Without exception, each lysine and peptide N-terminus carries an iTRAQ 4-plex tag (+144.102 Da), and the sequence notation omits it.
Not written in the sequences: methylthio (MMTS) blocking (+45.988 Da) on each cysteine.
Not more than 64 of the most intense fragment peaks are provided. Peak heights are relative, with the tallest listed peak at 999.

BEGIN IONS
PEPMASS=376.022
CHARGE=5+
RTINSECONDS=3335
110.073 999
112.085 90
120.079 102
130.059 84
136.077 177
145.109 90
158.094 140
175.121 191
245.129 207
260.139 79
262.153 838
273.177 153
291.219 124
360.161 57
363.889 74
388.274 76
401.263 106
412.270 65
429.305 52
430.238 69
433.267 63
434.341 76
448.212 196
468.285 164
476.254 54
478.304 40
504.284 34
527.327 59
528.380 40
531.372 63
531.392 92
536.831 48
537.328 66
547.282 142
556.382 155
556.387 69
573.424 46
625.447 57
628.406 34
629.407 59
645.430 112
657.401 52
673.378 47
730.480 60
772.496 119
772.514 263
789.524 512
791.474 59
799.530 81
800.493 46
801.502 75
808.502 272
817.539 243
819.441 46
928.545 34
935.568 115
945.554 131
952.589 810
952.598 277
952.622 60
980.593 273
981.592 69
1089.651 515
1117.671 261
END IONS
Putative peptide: KRPFYHIVVADSR (confidence 99%)
Share of listed intensity explained: 47%
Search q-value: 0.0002
Species: Acidithiobacillus ferrooxidans
Order not fixed by the main ion series: K1-F4, I7-V8, A10-D11
Peak labels:
110.073  Imm-H
120.079  Imm-F
136.077  Imm-Y
145.109  whole tag
158.094  y1-17
175.121  y1
245.129  y2-17
262.153  y2
273.177  b4^3
448.212  y4
547.282  y5
556.382  b2-17
799.530  b4-18
800.493  b4-17
817.539  b4
952.598  a5
980.593  b5
981.592  b5 isotope
1117.671  b6

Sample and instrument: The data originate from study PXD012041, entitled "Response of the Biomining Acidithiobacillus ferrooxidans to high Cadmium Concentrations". Sampled organism(s): Acidithiobacillus ferrooxidans ATCC 53993. Sample details: strain: ATCC 53993; material: cells; itraq mix: control (114), adapted to 100 mM CdSO4 (115), 60 min shock in 75 mM CdSO4 (116). Proteins were digested with trypsin. Mass spectrometer: TripleTOF 5600.